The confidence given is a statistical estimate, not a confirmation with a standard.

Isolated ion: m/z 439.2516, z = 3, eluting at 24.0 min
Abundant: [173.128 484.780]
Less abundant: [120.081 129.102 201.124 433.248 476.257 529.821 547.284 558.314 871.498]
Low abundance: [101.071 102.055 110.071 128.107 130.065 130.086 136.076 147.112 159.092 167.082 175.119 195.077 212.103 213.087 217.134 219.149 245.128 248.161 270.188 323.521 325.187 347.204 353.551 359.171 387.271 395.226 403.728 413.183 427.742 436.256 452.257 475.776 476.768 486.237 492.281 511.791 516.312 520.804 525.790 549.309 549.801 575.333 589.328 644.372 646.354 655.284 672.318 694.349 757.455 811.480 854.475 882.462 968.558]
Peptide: QEPIRSLPFTK
Confidence: firm
Modified residues: none | Molecular formula: C60H98N16O17 | Calculated monoisotopic mass: 1314.7296 Da | Explained intensity: 19% | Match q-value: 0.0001 | Source protein: Uncharacterized protein (Amuc_1969, B2UNR6) | Residues whose order the peaks leave open: Q1-E2, P3-L7
Peaks accounted for:
imm(F)	120.08
y(9)++	529.82
precursor-H2O+++	433.25
y(1)-H2O	129.10
a(1)	101.07
y(4)	492.28
y(2)	248.16
y(1)	147.11
y(1)-NH3	130.09
b(6)-NH3	694.35
b(7)-H2O++	403.73
y(9)+++	353.55
y(3)	395.23
b(8)-H2O++	452.26
b(9)-H2O++	525.79
imm(E)	102.06

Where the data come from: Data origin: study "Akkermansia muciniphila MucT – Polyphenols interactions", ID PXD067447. Organism of origin: Akkermansia muciniphila ATCC BAA-835. Experimental condition: strain: MucT (ATCC BAA-835); material: cells; medium: basal medium; treatment: vehicle control; time: 21 h. Proteins were proteolysed with trypsin. Acquired on Orbitrap Exploris 480 with HCD.